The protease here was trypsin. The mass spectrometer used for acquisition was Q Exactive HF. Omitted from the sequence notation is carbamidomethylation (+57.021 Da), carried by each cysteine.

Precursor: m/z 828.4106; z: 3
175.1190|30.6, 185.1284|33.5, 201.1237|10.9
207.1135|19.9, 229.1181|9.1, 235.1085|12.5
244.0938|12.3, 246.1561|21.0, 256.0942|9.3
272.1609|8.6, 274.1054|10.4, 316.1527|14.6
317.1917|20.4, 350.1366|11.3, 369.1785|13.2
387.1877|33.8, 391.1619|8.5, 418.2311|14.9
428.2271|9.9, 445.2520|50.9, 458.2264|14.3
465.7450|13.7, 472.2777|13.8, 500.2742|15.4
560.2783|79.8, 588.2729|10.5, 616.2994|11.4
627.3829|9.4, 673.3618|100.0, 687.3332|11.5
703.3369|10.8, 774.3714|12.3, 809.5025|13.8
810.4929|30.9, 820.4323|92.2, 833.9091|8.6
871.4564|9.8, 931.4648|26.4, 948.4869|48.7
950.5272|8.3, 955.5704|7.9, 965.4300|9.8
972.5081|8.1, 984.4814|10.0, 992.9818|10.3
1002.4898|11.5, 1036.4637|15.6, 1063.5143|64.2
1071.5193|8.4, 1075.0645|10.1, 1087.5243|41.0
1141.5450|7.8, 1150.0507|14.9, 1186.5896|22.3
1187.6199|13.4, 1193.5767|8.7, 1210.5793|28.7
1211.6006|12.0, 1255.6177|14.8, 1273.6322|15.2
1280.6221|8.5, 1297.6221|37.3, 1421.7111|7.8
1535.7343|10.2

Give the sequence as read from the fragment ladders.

The 3+ precursor at m/z 828.4106 corresponds to a neutral mass of 2482.210 Da.

y series from the C-terminal end, starting value H2O + H+ (19.018):
y1 175.1190: +156.1012 = R
y2 246.1561: +71.0371 = A
y3 317.1917: +71.0356 = A
y4 445.2520: +128.0603 = Q
y5 560.2783: +115.0263 = D
y6 673.3618: +113.0835 = L/I
y7 820.4323: +147.0705 = F
y8 948.4869: +128.0546 = Q
y9 1063.5143: +115.0274 = D
y10 1210.5793: +147.0650 = F
y11 1297.6221: +87.0428 = S
The whole peptide (MH+) lies 1185.60 above the last y ion, matching unidentified residues

From a start of one proton (1.007), the b ions read from the N-terminal end:
b2 185.1284: +184.1211 = a gap that could be A + L/I
b3 272.1609: +87.0325 = S
b4 387.1877: +115.0268 = D
b5 500.2742: +113.0865 = L/I
b? 972.5081: +472.2339 = unidentified residues
b? 1087.5243: +115.0162 = D
b? 1186.5896: +99.0653 = V
b? 1273.6322: +87.0426 = S
b? 1535.7343: +262.1021 = a gap that could be D + F

Reading, N- to C-terminus: <gap 184.1211>SDL<gap 472.2339>DVSFDQFLDQAAR (unresolved stretches are given as masses). Read L as L or I.

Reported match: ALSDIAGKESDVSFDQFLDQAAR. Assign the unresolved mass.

- AL: calculated 184.121, observed 184.1211
- AGKES: calculated 472.228, observed 472.2339
The whole peptide comes to 2482.198 Da, against 2482.210 measured.

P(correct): 0.99
Labelled peaks: 175.1190 is y(1)+, 185.1284 is b(2)+, 201.1237 is internal LS, 207.1135 is internal SF-CO, 229.1181 is internal DI, 235.1085 is internal SF, 244.0938 is internal DQ, 246.1561 is y(2)+, 272.1609 is b(3)+, 316.1527 is internal LSD, 317.1917 is y(3)+, 350.1366 is internal SFD, 369.1785 is b(4)-H2O+, 387.1877 is b(4)+, 391.1619 is internal FDQ, 428.2271 is y(4)-NH3+, 445.2520 is y(4)+, 465.7450 is y(8)-H2O++, 472.2777 is a(5)+, 500.2742 is b(5)+, 560.2783 is y(5)+, 673.3618 is y(6)+, 820.4323 is y(7)+, 931.4648 is y(8)-NH3+, 948.4869 is y(8)+, 972.5081 is b(10)+, 1063.5143 is y(9)+, 1087.5243 is b(11)+, 1141.5450 is y(21)-NH3++, 1150.0507 is y(21)++, 1186.5896 is b(12)+, 1193.5767 is y(10)-NH3+, 1210.5793 is y(10)+, 1255.6177 is b(13)-H2O+, 1273.6322 is b(13)+, 1297.6221 is y(11)+, 1535.7343 is b(15)+